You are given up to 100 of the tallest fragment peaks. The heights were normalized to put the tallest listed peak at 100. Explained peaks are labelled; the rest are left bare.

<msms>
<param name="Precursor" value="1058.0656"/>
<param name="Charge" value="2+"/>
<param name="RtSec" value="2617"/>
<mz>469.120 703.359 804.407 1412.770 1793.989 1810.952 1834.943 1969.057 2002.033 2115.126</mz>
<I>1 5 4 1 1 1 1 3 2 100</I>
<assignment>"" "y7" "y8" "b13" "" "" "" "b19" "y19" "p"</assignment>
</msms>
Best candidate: IPAPTDLKFTQVTPTSLSAQ (high)
Mods: none
Precursor error: -4.4 ppm
Matched intensity: 96%
Bond coverage: 4 of 19
Source protein: Fibronectin (FN1, P02751)
Protein positions: 1813-1832
Organism: Homo sapiens

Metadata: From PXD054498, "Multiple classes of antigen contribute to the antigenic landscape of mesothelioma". Sample organism: Homo sapiens. Sample conditions: material: pleural effusion cells; clinical group: epithelioid malignant pleural mesothelioma; extract: HLA class I peptides (W6/32 immunoprecipitation). The peptides were analyzed without enzymatic digestion. Instrument | Bruker Daltonics timsTOF series.